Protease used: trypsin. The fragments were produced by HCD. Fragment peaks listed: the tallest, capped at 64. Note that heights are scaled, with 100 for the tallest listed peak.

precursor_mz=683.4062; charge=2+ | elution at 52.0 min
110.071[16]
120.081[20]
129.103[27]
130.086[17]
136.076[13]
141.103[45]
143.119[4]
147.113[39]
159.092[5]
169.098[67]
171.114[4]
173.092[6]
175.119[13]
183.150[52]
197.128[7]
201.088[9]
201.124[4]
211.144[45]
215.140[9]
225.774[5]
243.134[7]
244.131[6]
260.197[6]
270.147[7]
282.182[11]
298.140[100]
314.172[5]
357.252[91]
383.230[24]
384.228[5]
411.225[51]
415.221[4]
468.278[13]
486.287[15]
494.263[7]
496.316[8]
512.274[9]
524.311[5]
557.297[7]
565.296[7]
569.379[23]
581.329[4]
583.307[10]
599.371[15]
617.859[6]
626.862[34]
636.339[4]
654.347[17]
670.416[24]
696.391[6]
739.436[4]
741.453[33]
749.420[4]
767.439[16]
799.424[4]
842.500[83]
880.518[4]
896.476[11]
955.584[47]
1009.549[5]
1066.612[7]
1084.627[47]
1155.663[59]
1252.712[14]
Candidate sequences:
#1 IPAEITAALEPIK (secure, 99%)
Modified residues: none
Formula: C63H108N14O19
Monoisotopic mass: 1364.7915 Da
Error: +4.6 ppm
Measured neutral mass: 1364.798 Da
Peak annotations: y1-H2O at 129.10, y1-NH3 at 130.09, internal-PA-CO at 141.10, y1 at 147.11, internal-PA at 169.10, internal-TA at 173.09, a2 at 183.15, internal-IT-H2O at 197.13, internal-AE at 201.09, b2 at 211.14, internal-IT at 215.14, internal-EI at 243.13, internal-TAA at 244.13, y2 at 260.20, b3 at 282.18, internal-PAE at 298.14, internal-AEI at 314.17, y3 at 357.25, a4 at 383.23, b4 at 411.23, internal-AEIT at 415.22, y4-H2O at 468.28, a5 at 496.32, internal-PAEIT at 512.27, b5 at 524.31, internal-PAEITA at 583.31, y12-H2O^2+ at 617.86, y12^2+ at 626.86, y6 at 670.42, b7 at 696.39, a8 at 739.44, y7 at 741.45, b8-H2O at 749.42, b8 at 767.44, y8 at 842.50, b9 at 880.52, y9 at 955.58, y10-H2O at 1066.61, y10 at 1084.63, y11 at 1155.66, y12 at 1252.71